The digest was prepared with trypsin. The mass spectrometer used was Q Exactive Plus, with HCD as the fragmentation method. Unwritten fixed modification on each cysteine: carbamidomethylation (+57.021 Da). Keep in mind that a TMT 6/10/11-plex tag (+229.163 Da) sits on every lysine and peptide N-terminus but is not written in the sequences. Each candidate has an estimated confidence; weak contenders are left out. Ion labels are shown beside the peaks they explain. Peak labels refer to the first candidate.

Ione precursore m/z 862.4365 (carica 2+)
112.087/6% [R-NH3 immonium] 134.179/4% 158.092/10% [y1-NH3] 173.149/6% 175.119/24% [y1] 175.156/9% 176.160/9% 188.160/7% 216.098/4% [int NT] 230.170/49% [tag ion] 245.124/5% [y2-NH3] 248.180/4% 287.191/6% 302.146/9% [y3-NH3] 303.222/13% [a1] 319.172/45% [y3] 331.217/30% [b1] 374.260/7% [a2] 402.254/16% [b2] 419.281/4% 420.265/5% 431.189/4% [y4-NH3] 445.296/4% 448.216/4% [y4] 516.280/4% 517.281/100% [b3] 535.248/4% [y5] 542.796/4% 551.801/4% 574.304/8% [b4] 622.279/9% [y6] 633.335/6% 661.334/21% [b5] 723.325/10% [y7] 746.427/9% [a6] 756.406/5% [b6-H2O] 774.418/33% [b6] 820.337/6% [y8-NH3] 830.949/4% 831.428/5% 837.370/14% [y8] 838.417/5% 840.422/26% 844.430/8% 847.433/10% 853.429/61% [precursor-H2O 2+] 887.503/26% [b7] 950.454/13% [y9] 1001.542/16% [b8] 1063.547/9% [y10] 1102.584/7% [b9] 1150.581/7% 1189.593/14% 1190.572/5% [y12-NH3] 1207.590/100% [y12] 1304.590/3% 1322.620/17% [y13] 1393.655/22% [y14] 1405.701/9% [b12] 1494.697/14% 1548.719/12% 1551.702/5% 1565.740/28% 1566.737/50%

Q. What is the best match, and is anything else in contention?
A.
* TADGSLLNTSSEGSR (almost certain)